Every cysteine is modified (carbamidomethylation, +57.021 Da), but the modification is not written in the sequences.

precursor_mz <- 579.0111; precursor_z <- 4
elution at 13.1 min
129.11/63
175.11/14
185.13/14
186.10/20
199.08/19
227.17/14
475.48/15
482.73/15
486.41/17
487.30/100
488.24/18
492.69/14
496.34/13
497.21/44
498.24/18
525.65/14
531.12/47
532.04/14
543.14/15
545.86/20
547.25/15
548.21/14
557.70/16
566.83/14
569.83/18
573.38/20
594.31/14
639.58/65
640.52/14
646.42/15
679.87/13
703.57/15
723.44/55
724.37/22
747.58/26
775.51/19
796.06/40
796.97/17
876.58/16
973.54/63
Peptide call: AGRPDPEPSEPSKEDQESSDR
ID confidence: 0.99
Alternatives: -
PTMs: none; Formula: C92H145N29O41; Monoisotopic mass: 2312.0153 Da; Precursor error: +0.0 ppm; Bonds covered: 8 of 20; Protein match: Capping protein-inhibiting regulator of actin dynamics (CRACD, Q6ZU35); Species: Homo sapiens; Measured neutral mass: 2312.015 Da; Stretches of unproven order: A1-G2, R3-D5, S9-E10, P11-S12, K13-D20
Peak identities: 129.11 (b2), 175.11 (y1), 497.21 (b5), 498.24 (b5 13C), 531.12 (y14³⁺), 547.25 (y9²⁺), 594.31 (b6), 639.58 (y11²⁺), 723.44 (b7), 724.37 (b7 13C), 747.58 (y13²⁺), 796.06 (y14²⁺)

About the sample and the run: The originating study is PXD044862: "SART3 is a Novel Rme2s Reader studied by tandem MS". This sample is of Homo sapiens origin. HEK293T cells transfected with GFP-RMET, compound-treated 40 h; GFP-Trap immunoprecipitation; nano-LC (UltiMate 3000 RSLCnano) on Orbitrap Fusion, 120,000-resolution MS1, ion trap MS/MS. Experimental condition: strain: HEK293T; material: cells; extract: GFP-Trap immunoprecipitation. Peptides were produced with trypsin as the protease. MS2 spectra: HCD, acquired on Orbitrap Fusion. Fragments were measured at unit resolution, so match them within 0.5 m/z.